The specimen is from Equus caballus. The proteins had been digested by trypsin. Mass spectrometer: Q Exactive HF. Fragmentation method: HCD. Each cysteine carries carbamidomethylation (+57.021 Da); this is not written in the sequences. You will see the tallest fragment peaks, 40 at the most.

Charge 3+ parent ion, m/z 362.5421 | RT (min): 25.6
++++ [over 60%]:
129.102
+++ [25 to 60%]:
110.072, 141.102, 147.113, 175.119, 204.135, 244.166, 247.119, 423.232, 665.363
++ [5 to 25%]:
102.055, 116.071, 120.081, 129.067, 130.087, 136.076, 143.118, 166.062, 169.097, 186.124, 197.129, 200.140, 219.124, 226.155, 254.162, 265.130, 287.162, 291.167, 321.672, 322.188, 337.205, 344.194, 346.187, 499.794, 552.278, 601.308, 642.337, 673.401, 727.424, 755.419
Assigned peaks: 147.113 -> y1 +K | 244.166 -> y2 +P | 499.794 -> y8^2+ | 601.308 -> b5 | 129.102 -> y1-H2O | 130.087 -> y1-NH3 | 226.155 -> y2-H2O | 136.076 -> imm(Y)
Peptide candidates: {"SPRPYQLPK": "90%"}
Modifications: none
Error: +1.4 ppm
Share of listed intensity explained: 28%
Cleavages seen: 4 of 8
Species: Equus caballus
Neutral mass: 1084.604 Da